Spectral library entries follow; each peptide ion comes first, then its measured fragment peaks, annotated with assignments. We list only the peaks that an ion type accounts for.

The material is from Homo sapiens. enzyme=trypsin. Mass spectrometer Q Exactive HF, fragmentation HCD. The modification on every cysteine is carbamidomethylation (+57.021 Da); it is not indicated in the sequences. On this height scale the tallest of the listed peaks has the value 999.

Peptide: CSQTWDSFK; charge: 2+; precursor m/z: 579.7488
101.071 239 imm Q
120.081 999 imm F
129.102 789 y1-H2O
130.086 245 y1-NH3
133.043 384 a1
147.113 334 y1
159.092 67 imm W
220.075 229 a2
248.069 130 b2
294.182 89 y2
358.116 62 b3-H2O
376.128 46 b3
381.212 165 y3
496.240 140 y4
665.292 118 y5-NH3
682.321 151 y5
766.343 113 y6-NH3
783.367 248 y6
893.406 55 y7-H2O
894.403 121 y7-NH3
911.415 115 y7
998.452 144 y8
Estimated confidence: 99%

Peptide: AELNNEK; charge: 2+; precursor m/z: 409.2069
102.055 430 imm E
129.102 577 y1-H2O
130.086 276 y1-NH3
147.113 663 y1
173.092 999 a2
201.087 482 b2
258.146 122 y2-H2O
276.154 129 y2
342.178 86 int(LNN)
358.138 66 int(NNE)
373.174 85 y3-NH3
390.201 161 y3
487.217 97 y4-NH3
504.242 288 y4
600.300 75 y5-NH3
617.325 726 y5
728.361 84 y6-H2O
746.371 132 y6
Estimated confidence: 99%

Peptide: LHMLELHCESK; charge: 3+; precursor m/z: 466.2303
102.055 140 imm E
104.053 66 imm M
110.072 999 imm H
129.102 448 y1-H2O
130.087 183 y1-NH3
147.113 236 y1
223.156 102 a2
234.145 112 y2
251.150 239 b2
330.641 62 y5++
382.192 69 b3
428.534 149 y10+++
508.247 33 y8++
511.234 34 int(HMLE)
573.768 57 y9++
624.317 61 b5
660.276 71 y5
773.358 35 y6
902.404 55 y7
1015.480 33 y8
Estimated confidence: 99%